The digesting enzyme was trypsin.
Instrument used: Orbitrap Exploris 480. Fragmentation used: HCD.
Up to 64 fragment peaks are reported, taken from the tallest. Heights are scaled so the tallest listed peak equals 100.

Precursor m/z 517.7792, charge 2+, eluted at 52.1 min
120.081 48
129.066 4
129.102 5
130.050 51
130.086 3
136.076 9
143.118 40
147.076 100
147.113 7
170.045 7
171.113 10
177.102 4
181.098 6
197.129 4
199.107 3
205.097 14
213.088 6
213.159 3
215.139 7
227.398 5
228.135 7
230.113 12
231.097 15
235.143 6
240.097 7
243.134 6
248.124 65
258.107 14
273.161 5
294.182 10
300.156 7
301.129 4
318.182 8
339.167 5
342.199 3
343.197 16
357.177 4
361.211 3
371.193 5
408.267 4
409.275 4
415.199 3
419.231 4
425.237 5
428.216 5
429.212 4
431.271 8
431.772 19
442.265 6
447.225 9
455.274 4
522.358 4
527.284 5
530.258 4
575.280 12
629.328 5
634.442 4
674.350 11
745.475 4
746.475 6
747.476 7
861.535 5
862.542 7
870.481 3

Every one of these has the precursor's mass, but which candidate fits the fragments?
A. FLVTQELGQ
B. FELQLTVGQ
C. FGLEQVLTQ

Option C, FGLEQVLTQ.

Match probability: 99%
What each peak is: 147.076 (y1), 248.124 (y2), 361.211 (y3), 205.097 (b2), 318.182 (b3), 447.225 (b4), 575.280 (b5), 674.350 (b6), 129.066 (y1-H2O), 130.050 (y1-NH3), 230.113 (y2-H2O), 231.097 (y2-NH3), 343.197 (y3-H2O), 442.265 (y4-H2O), 429.212 (b4-H2O), 870.481 (b8-H2O), 177.102 (a2), 419.231 (a4), 143.118 (GL-CO internal), 171.113 (GL internal), 197.129 (LT-H2O internal), 213.159 (VL internal), 215.139 (LT internal), 228.135 (QV internal), 240.097 (EQ-H2O internal), 243.134 (LE internal), 258.107 (EQ internal), 300.156 (GLE internal), 339.167 (EQV-H2O internal), 357.177 (EQV internal), 371.193 (LEQ internal), 428.216 (GLEQ internal), 120.081 (imm(F))